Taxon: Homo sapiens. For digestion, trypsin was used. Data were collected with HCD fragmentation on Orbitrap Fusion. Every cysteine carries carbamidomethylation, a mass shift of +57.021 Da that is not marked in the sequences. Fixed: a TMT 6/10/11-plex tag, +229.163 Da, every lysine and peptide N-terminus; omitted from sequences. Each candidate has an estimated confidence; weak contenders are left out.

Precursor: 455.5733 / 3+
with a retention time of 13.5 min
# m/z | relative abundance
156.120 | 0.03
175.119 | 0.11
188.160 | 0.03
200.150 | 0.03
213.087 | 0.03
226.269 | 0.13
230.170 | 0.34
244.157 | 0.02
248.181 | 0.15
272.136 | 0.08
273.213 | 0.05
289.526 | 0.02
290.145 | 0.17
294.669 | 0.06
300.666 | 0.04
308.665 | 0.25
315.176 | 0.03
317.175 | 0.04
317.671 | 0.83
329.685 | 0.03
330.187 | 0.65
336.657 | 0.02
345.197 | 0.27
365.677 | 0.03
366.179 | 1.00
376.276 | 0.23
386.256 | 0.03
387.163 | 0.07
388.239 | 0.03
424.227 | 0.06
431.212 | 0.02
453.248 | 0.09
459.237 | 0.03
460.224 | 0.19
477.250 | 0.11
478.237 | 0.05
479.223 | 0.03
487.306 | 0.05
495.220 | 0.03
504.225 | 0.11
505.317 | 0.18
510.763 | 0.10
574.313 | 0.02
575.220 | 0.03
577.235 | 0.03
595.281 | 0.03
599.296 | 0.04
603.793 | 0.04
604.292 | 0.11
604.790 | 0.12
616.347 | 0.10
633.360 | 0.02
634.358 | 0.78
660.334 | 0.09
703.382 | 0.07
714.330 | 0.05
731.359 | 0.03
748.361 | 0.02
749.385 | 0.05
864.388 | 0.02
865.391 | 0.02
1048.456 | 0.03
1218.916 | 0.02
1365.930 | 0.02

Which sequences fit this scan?
DDRN[Deamidated]EEK, 99%

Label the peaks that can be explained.
  230.170 cleaved tag
  244.157 y2-H2O²⁺
  272.136 int. DR
  308.665 b3²⁺
  345.197 b1
  366.179 b4²⁺
  376.276 y1
  387.163 int. DRN[Deamidated]
  453.248 y5²⁺
  460.224 b2
  487.306 y2-H2O
  495.220 b6²⁺
  505.317 y2
  510.763 y6²⁺
  599.296 b3-NH3
  616.347 y3-H2O
  634.358 y3
  714.330 b4-NH3
  731.359 b4
  749.385 y4